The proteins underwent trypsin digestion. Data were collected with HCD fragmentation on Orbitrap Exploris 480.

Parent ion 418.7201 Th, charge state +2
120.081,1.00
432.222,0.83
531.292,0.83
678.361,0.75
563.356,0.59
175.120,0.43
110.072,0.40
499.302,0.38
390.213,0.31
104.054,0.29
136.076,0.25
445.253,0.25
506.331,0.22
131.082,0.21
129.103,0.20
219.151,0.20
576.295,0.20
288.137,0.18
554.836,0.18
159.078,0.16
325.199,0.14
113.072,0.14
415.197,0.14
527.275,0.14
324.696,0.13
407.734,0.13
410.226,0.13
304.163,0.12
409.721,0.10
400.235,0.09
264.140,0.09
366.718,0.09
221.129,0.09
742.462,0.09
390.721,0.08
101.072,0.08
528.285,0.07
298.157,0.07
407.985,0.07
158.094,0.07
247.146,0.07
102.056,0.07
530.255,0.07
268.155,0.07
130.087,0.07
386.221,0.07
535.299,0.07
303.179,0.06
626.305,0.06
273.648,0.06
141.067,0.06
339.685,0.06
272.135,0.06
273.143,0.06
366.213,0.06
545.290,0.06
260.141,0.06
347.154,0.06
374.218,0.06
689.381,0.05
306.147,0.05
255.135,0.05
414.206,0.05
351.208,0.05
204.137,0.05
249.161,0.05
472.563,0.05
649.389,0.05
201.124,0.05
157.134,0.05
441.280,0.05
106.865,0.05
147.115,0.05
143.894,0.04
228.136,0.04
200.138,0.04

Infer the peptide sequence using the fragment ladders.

The precursor is at m/z 418.7201, its charge is 2+, and its neutral mass is 835.426 Da.

We read the y series from the C-terminus, starting from water plus a proton (19.018):
y1 175.120: +156.102 = R
y2 304.163: +129.043 = E
y3 432.222: +128.059 = Q
y4 531.292: +99.070 = V
y5 678.361: +147.069 = F
The whole peptide (MH+) lies 158.07 above the last y ion, matching a mass that would fit A + S, or G + T

Reading the b ions from the N-terminus, with a proton (1.007) as the start:
b2 159.078: +158.071 = a mass that would fit A + S, or G + T
b3 306.147: +147.069 = F

Reading, N- to C-terminus: [158.071]FVQER (unresolved stretches are given as masses).

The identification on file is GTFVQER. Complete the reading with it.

158.071: GT, 158.069 by calculation
Calculated mass 835.419 Da; observed 835.426 Da.

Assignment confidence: 99%
Peak annotations: y(1) (175.120), y(2) (304.163), y(3) (432.222), y(4) (531.292), y(5) (678.361), y(5) 2+ (339.685), y(6) 2+ (390.213), b(2) (159.078), b(3) (306.147), y(1)-NH3 (158.094), y(3)-NH3 (415.197), b(2)-H2O (141.067), b(3)-H2O (288.137), a(2) (131.082), internal-FV-CO (219.151), internal-VQ (228.136), internal-FV (247.146), immonium Q (101.072), immonium E (102.056), immonium F (120.081)
Further peaks fit a co-eluting peptide: RDKYLMAQAR/3 at m/z 417.89, with b(2) (272.135), y(3) (374.218), b(3) (400.235), y(4) (445.253), y(5) (576.295), y(6) (689.381)